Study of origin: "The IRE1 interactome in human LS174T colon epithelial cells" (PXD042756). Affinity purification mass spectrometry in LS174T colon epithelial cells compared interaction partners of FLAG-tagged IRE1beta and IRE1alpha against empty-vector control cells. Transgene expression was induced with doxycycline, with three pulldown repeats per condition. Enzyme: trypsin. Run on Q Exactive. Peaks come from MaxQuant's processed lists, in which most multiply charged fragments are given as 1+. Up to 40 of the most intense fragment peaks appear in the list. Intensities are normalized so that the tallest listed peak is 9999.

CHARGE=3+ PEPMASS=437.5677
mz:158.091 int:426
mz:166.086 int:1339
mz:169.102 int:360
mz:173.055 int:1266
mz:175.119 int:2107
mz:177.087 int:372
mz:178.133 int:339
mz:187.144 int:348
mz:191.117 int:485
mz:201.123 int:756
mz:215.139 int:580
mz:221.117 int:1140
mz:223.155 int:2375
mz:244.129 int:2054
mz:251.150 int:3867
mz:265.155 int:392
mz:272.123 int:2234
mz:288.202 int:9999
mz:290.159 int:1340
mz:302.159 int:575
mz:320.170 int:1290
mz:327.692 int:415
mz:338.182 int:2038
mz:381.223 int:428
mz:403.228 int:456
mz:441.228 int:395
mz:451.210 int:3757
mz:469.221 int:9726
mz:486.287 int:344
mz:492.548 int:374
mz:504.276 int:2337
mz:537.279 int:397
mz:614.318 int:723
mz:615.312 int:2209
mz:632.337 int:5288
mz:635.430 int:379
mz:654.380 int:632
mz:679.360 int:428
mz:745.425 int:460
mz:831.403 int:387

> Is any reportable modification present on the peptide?
None to report.

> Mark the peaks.
y1	175.119
y2	288.202
y3	403.228
y4	504.276
y5	632.337
y6	745.425
b2	251.150
b3	338.182
b4	469.221
b6	679.360
y1-NH3	158.091
y4-NH3++	244.129
y5-H2O	614.318
y5-NH3	615.312
b3-H2O	320.170
b4-H2O	451.210
a2	223.155
a4	441.228
internal IS	201.123

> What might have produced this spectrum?
HISMPLQTDLR
Assignment confidence: confident, 99%
Runners-up: none

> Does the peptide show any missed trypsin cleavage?
It has none.

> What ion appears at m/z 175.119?
The peak at m/z 175.119 comes from y1, that is, the last residue (R), charge 1+.

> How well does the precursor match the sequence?
Theoretical m/z = 437.5677, thus error = 0.0 ppm.

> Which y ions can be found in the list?
y1, y2, y3, y4, y5 and y6.